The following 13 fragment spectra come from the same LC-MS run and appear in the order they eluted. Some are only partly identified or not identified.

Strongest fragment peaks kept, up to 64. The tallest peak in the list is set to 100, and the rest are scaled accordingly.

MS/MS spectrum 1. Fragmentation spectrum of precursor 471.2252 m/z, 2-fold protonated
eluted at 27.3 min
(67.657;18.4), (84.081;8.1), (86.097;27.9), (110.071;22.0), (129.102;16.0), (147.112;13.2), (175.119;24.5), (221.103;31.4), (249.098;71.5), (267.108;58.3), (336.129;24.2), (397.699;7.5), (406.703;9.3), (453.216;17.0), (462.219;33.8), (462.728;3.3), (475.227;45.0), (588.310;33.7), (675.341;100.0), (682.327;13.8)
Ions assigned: 175.119 y1 +R | 475.227 y4 +GQD | 588.310 y5 +L | 675.341 y6 +S | 406.703 y7^2+ +H | 267.108 b2 +EH | 397.699 y7-H2O^2+ | 249.098 b2-H2O | 336.129 b3-H2O | 462.219 precursor-H2O^2+ | 86.097 imm L/I | 110.071 imm H
First choice: EHSLGQDR
Certainty: uncertain, 50%
Other contenders: EHSIGQDR, uncertain, 50%

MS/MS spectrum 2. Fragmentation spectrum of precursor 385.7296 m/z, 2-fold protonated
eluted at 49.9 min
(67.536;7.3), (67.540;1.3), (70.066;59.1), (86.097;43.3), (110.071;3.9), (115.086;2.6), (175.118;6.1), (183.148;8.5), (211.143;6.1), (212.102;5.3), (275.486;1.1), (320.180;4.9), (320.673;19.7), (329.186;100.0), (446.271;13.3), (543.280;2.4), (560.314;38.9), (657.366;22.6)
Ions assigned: 175.118 y1 +R | 446.271 y4 +GTI | 560.314 y5 +N | 657.366 y6 +P | 329.186 y6^2+ | 211.143 b2 +LP | 320.180 y6-H2O^2+ | 320.673 y6-NH3^2+ | 183.148 a2 | 212.102 internal-PN | 70.066 imm P | 86.097 imm L/I
First choice: LPNGTIR
Certainty: favoured, 80%
Other contenders: none

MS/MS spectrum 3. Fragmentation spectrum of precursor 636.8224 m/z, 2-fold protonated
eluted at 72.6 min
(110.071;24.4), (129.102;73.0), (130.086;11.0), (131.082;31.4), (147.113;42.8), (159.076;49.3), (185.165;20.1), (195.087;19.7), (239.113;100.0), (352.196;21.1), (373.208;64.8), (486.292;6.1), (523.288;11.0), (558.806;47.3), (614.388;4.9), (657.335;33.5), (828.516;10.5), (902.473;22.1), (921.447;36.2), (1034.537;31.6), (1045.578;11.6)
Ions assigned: 147.113 y1 +K | 657.335 y6 | 921.447 y8 +TY | 1034.537 y9 +I | 239.113 b2 +TH | 352.196 b3 +I | 129.102 y1-H2O | 130.086 y1-NH3 | 110.071 imm H
First choice: THITYPMGPQK
Certainty: probable, 90%
Other contenders: none
PTMs: none
Mass error: -2.4 ppm

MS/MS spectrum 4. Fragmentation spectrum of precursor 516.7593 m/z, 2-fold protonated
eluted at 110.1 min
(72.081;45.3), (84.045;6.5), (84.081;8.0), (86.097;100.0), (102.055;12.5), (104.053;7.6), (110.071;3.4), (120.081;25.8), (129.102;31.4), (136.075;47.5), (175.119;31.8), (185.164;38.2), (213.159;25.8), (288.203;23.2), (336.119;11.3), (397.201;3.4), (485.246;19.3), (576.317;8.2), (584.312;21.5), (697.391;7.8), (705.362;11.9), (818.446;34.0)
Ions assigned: 175.119 y1 +R | 485.246 y3 +FY | 584.312 y4 +V | 697.391 y5 +L | 336.119 b3 +DYG | 185.164 internal-LV-CO | 213.159 internal-LV | 72.081 imm V | 86.097 imm L/I | 120.081 imm F | 136.075 imm Y
First choice: DYGLVFYR
Certainty: favoured, 70%
Other contenders: none

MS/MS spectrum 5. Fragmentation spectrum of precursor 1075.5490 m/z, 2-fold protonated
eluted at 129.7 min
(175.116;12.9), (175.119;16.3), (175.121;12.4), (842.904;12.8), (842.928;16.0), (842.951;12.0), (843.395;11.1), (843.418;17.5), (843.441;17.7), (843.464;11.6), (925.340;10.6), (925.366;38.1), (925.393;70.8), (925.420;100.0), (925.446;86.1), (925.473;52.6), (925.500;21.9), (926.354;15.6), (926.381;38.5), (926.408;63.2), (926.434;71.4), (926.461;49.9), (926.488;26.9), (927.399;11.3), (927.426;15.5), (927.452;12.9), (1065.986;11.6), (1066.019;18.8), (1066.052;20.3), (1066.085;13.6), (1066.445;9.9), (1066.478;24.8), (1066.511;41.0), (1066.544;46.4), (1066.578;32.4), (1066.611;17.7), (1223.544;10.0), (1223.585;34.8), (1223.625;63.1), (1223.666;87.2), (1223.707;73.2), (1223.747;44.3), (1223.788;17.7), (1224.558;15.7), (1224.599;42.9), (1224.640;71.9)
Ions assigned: no ion series assigned
First choice: unidentified

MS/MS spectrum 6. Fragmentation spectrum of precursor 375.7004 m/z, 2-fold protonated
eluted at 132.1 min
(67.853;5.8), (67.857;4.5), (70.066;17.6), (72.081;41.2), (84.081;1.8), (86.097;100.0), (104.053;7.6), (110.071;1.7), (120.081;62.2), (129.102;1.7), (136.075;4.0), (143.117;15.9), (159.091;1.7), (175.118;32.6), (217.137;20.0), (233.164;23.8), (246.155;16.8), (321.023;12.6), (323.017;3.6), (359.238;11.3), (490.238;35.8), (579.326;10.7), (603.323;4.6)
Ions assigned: no ion series assigned
First choice: no confident match

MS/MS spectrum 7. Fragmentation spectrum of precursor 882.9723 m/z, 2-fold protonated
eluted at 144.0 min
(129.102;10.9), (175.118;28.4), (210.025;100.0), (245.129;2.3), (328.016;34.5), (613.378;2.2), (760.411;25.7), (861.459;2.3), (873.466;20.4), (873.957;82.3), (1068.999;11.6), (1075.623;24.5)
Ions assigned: no ion series assigned
First choice: none found

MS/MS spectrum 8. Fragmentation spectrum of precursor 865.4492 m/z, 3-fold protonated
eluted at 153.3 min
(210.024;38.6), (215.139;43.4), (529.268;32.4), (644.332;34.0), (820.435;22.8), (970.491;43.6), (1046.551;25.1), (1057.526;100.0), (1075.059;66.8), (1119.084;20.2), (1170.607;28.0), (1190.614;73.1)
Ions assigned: 644.332 y5 | 970.491 y8 +PTQ | 1057.526 y9 +S | 529.268 y9^2+ | 1170.607 y10 +I | 820.435 y14^2+ | 1046.551 y18^2+ | 1075.059 y19^2+ +G | 1190.614 y22^2+ +GSS | 215.139 b2 +LT
First choice: LTGSSGPQNLELNLISPTQPEKDR
Certainty: probable, 90%
Other contenders: none
PTMs: none
Mass error: -3.5 ppm

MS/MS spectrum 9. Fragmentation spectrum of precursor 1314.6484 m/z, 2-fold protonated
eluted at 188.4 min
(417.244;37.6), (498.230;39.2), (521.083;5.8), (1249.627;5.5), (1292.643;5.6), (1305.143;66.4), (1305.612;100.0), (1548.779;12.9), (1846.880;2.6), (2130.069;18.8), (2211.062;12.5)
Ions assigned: no ion series assigned
First choice: no reliable match

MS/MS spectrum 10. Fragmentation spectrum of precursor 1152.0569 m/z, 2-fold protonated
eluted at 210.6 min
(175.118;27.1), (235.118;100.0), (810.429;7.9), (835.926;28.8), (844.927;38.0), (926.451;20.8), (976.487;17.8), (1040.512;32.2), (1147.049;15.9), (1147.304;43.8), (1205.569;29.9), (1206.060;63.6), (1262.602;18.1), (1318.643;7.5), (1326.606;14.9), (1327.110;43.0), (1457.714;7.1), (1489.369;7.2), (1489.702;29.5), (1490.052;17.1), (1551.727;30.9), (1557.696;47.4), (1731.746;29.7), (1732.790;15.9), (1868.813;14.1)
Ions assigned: no ion series assigned
First choice: unassigned

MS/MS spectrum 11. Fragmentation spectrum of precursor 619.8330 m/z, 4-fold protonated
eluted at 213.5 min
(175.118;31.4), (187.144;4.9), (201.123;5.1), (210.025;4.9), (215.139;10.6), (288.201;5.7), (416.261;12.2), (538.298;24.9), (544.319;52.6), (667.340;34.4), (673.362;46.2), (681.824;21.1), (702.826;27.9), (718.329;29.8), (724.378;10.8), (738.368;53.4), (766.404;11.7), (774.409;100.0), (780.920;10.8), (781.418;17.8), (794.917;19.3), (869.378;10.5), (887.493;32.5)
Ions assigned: 175.118 y1 +R | 288.201 y2 +L | 416.261 y3 +Q | 544.319 y4 +Q | 673.362 y5 +E | 774.409 y6 +T | 887.493 y7 +I | 215.139 b2 +IT | 681.824 b11^2+ | 738.368 b12^2+ +L | 794.917 b13^2+ +I | 187.144 a2
First choice: ITDEIRKEFDDLIITEQQLR isolated at M+1
Certainty: probable, 90%
Other contenders: none
PTMs: none

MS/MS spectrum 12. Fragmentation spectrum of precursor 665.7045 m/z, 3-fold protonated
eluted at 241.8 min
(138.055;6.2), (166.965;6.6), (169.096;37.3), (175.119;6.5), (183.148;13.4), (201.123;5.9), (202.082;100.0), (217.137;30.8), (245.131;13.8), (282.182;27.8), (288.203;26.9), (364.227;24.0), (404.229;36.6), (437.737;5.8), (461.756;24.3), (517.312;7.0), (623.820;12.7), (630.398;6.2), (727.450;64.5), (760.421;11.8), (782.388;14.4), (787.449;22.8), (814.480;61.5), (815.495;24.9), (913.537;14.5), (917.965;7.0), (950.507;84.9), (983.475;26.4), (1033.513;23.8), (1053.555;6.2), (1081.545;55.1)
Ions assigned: no ion series assigned
First choice: none found

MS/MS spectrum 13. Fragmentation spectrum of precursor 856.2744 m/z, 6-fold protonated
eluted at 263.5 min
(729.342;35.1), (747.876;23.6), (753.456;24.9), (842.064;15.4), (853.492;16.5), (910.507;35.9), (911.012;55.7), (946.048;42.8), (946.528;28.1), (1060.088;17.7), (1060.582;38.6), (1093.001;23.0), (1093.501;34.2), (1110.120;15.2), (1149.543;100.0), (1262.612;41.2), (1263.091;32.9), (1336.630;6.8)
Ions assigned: no ion series assigned
First choice: unknown

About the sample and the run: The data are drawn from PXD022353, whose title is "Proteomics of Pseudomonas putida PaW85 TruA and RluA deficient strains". The sample is from Pseudomonas putida KT2440. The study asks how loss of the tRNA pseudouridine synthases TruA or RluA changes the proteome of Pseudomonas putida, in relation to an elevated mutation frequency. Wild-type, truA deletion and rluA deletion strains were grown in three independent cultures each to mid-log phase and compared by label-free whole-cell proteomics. Sample conditions: strain: PaW85 (KT2440 isogenic); material: whole cells; genotype: wild type; medium: M9 glucose + casamino acids; time: mid-log phase. The proteins had been digested by trypsin. The mass spectrometer used for acquisition was LTQ Orbitrap XL.